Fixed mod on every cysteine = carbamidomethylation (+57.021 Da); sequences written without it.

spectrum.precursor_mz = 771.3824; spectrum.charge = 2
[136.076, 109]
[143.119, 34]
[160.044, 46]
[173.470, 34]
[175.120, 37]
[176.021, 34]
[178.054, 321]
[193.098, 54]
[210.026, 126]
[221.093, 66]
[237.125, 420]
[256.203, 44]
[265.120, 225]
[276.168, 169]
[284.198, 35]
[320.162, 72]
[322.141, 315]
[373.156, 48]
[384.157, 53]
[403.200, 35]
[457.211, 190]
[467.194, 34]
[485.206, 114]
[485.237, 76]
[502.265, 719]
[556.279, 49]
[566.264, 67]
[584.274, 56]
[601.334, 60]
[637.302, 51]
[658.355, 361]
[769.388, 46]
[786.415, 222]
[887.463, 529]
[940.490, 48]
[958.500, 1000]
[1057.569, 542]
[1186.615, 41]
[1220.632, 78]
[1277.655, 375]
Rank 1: TYGYVATQGVPETR (confidence 0.99)
Mods: none; Elemental formula: C68H104N18O23; Calculated mass: 1540.7522 Da; Error: -1.2 ppm; Intensity explained: 88%; Precursor neutral mass: 1540.750 Da
Ions assigned: 958.500 y_9; 502.265 y_4; 1057.569 y_10; 887.463 y_8; 237.125 a_2; 1277.655 y_12; 658.355 y_6; 322.141 b_3; 265.120 b_2; 786.415 y_7; 457.211 a_4; 276.168 y_2; 485.206 b_4; 136.076 immonium Y; 1220.632 y_11; 485.237 y_4-NH3; 320.162 internal GYV; 566.264 b_5-H2O; 221.093 internal YG; 601.334 y_5; 584.274 b_5; 193.098 internal YG-CO; 384.157 internal YGY; 637.302 b_6-H2O; 556.279 a_5; 940.490 y_9-H2O; 769.388 y_7-NH3; 175.120 y_1; 467.194 b_4-H2O

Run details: Species: Candidatus Kuenenia stuttgartensis. The sample: run type: fraction series; strain: CSTR1; material: cell extract; extract: size exclusion fraction F17 (0.5 mL); fraction: F17. Cleaved with trypsin. Instrument: Orbitrap Fusion (fragmentation by HCD).